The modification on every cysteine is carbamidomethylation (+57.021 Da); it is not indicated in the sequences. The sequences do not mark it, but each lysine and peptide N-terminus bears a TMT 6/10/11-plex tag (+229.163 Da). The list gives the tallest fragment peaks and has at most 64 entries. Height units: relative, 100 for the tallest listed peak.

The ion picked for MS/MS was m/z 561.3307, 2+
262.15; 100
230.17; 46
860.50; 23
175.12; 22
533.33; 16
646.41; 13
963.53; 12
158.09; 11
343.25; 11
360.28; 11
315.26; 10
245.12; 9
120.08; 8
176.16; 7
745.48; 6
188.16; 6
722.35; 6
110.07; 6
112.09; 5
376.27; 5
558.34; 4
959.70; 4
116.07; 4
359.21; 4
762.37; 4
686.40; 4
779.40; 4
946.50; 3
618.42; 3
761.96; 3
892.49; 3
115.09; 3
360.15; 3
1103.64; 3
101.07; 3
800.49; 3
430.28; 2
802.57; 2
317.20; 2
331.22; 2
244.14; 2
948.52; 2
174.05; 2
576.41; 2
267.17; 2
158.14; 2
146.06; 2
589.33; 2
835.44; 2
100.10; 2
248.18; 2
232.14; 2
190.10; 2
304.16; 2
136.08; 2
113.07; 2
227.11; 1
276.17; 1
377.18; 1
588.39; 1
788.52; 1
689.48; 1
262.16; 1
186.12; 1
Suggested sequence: IW(+3.99)LVDSR
Match probability: 0.90
Next best: n/a
Chemical formula: C48[13C]4H85N12[15N]O14; Mass error: +2.2 ppm; Explained intensity: 67%; Residues the ladder does not order: none
Ions assigned:
y1	175.12
y2	262.15
y3	377.18
y5	589.33
y6	779.40
b1	343.25
b2	533.33
b3	646.41
b4	745.48
b5	860.50
y1-17	158.09
y2-18	244.14
y2-17	245.12
y3-17	360.15
y6-17	762.37
a1	315.26
a3	618.42
internal W(+3.99)L-28	276.17
internal W(+3.99)L	304.16
imm. R-17	112.09
whole tag	230.17

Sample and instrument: Sample from Nematostella vectensis. Sample conditions: material: decellularized mesoglea (extracellular matrix). Peptides were produced with trypsin as the protease. Instrument: Q Exactive.